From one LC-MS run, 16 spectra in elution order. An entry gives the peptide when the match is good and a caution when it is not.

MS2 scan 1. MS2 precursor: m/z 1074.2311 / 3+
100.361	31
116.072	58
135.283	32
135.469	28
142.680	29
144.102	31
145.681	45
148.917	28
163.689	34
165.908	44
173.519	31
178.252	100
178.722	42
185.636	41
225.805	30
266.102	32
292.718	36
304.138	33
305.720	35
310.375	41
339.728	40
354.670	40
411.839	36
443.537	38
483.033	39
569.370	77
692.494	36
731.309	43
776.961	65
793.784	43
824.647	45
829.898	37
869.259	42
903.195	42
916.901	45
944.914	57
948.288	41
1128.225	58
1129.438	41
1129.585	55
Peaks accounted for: nothing assigned
Proposed peptides: no peptide assigned

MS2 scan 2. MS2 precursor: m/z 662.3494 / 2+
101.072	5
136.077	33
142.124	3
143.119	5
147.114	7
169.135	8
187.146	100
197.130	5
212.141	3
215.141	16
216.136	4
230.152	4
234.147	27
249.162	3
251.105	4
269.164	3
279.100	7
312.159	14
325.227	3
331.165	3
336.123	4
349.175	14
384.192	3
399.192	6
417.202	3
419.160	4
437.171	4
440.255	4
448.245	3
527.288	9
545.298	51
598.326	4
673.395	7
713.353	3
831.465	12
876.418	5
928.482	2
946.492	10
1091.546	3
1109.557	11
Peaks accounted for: nothing assigned
Proposed peptides: unassigned

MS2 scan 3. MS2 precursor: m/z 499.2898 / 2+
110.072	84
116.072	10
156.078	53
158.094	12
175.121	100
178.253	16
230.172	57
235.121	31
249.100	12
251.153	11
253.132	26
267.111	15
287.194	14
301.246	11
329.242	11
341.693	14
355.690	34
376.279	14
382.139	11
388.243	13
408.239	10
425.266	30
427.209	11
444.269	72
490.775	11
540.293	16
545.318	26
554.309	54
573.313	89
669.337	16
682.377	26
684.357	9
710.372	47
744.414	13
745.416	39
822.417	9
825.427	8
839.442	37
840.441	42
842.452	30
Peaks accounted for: nothing assigned
Proposed peptides: no peptide assigned

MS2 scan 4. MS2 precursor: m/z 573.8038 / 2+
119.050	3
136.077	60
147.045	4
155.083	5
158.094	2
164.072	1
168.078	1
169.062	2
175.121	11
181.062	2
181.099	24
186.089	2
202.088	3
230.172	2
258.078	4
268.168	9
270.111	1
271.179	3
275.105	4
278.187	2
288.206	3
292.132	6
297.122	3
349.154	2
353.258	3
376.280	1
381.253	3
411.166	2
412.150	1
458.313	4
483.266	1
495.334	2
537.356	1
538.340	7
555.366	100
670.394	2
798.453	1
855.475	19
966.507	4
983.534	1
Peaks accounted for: nothing assigned
Proposed peptides: no confident match

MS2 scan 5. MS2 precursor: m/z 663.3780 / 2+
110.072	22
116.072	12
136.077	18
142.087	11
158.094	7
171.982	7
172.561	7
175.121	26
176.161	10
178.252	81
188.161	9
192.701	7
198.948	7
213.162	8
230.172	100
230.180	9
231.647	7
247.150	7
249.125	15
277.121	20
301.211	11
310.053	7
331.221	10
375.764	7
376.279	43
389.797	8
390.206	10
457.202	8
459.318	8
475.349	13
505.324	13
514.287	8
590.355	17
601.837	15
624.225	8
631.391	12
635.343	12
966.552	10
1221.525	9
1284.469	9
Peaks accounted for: nothing assigned
Proposed peptides: not identified

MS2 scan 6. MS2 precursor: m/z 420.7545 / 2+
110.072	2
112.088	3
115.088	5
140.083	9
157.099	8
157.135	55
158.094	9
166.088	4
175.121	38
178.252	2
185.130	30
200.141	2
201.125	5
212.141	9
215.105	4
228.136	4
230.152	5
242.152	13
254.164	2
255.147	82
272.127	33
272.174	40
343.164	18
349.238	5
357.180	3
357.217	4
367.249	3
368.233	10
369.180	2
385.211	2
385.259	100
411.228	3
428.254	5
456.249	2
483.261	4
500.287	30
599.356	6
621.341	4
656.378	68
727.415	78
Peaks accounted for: nothing assigned
Proposed peptides: no confident match

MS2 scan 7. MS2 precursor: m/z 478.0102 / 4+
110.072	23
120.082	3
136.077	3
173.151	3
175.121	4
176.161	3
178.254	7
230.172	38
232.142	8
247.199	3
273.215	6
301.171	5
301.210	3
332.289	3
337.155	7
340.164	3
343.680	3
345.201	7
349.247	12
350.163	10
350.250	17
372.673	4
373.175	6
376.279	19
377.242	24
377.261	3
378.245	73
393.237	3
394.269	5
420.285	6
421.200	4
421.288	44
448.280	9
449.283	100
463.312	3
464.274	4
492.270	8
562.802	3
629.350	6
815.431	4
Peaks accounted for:
m/z 230.172: cleaved tag
m/z 110.072: imm. H
m/z 232.142: y2
m/z 492.270: b2
m/z 345.201: b1
m/z 464.274: a2
m/z 175.121: y1
m/z 120.082: imm. F
m/z 562.802: y8 2+
m/z 343.680: b4 2+
Proposed peptides:
#1 [+229.1629]-DFHGVSDK[+229.1629]AFDGR, likely

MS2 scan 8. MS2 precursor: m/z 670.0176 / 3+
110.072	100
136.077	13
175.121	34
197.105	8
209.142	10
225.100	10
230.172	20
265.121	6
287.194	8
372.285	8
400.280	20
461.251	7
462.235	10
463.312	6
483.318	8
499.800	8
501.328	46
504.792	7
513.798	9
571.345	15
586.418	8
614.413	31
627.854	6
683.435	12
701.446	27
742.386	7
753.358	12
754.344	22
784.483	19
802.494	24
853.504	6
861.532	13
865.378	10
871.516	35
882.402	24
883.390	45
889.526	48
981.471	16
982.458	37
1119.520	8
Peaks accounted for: nothing assigned
Proposed peptides: no confident match

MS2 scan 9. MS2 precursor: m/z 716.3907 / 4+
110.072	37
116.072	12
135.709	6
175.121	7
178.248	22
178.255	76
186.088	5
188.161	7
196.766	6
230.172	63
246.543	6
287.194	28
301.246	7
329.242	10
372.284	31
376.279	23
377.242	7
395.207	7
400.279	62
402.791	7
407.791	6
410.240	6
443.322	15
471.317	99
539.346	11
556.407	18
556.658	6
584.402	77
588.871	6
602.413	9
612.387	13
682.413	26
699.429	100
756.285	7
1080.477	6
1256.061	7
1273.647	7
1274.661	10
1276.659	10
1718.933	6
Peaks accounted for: nothing assigned
Proposed peptides: unidentified

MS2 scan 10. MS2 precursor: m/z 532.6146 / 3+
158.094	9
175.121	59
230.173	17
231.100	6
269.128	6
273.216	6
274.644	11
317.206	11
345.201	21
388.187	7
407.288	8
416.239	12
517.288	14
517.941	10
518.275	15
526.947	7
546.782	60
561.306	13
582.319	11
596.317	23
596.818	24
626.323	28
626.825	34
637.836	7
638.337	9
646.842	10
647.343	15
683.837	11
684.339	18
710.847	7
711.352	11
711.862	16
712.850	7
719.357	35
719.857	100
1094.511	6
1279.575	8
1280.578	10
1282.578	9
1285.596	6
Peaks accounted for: nothing assigned
Proposed peptides: no confident match

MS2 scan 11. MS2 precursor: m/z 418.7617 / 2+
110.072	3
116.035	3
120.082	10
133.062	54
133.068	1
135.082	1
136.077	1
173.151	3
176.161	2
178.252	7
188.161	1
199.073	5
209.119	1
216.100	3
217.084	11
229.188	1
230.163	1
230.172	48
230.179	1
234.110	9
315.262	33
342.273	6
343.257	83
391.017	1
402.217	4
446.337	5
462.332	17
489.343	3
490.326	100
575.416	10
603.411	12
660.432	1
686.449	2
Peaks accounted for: nothing assigned
Proposed peptides: unknown

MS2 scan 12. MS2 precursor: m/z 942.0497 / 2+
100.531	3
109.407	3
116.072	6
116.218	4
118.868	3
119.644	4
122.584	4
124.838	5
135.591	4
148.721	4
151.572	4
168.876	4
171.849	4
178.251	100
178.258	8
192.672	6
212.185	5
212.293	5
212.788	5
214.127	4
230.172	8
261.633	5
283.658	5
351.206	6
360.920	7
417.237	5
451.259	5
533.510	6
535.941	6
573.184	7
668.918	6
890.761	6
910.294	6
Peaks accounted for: nothing assigned
Proposed peptides: unknown

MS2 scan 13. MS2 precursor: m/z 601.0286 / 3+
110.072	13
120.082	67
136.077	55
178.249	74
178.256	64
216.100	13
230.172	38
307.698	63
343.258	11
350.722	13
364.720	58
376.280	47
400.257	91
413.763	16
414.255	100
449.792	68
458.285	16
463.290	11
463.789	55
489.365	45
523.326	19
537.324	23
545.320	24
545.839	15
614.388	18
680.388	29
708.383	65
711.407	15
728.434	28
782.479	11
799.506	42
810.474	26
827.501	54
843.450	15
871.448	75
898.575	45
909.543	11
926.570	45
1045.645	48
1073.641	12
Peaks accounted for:
m/z 871.448: b5
m/z 708.383: b4
m/z 136.077: imm. Y
m/z 376.280: y1
m/z 489.365: y2
m/z 230.172: cleaved tag
m/z 680.388: a4
m/z 545.320: b3
m/z 458.285: b2
m/z 843.450: a5
m/z 343.258: b1
Proposed peptides:
#1 [+229.1629]-IDSYYISQLLK[+229.1629], very likely
Chemical formula: C79[13C]8H139N15[15N]2O23 | Calculated monoisotopic mass: 1800.0439 Da | Intensity explained: 27% | Protein: Type I restriction enzyme endonuclease subunit (Dhaf_3955, B8FSI0) | Protein positions: 882-892

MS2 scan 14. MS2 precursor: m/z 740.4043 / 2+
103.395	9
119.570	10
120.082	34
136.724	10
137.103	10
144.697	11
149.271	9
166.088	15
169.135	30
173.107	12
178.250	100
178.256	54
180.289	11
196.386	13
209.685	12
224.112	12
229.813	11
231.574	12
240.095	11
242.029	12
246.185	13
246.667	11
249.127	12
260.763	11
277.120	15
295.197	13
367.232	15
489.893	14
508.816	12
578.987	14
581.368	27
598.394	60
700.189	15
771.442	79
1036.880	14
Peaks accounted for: nothing assigned
Proposed peptides: no confident match

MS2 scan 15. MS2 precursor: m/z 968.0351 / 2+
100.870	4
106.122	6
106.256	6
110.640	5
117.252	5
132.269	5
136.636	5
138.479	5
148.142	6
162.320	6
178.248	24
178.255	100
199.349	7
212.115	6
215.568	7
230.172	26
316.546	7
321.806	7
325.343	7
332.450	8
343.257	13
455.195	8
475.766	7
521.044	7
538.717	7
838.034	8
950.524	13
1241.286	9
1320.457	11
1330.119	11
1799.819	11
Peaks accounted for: nothing assigned
Proposed peptides: unidentified

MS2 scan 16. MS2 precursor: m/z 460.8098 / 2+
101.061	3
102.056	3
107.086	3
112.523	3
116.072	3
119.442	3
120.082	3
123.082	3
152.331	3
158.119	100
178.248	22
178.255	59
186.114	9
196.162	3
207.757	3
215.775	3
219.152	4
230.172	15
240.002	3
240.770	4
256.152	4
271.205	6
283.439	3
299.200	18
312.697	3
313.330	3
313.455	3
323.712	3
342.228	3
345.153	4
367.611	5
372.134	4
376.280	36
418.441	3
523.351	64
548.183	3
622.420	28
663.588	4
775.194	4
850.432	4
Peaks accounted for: nothing assigned
Proposed peptides: no peptide assigned

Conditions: Species of origin: Desulfitobacterium hafniense DCB-2. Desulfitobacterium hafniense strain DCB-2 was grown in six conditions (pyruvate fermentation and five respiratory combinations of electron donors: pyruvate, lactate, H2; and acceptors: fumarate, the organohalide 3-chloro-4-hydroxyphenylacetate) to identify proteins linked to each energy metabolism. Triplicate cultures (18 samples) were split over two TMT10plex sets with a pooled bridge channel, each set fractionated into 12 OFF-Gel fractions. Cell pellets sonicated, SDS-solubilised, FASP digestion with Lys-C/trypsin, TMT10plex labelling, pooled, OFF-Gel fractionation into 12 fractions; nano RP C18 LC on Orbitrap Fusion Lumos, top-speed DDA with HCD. Sample conditions: strain: DCB-2; material: cells; extract: OFF-Gel peptide fraction; fraction: 05. Digestion: trypsin. Mass spectrometer: Orbitrap Fusion Lumos. Fragmentation method: HCD.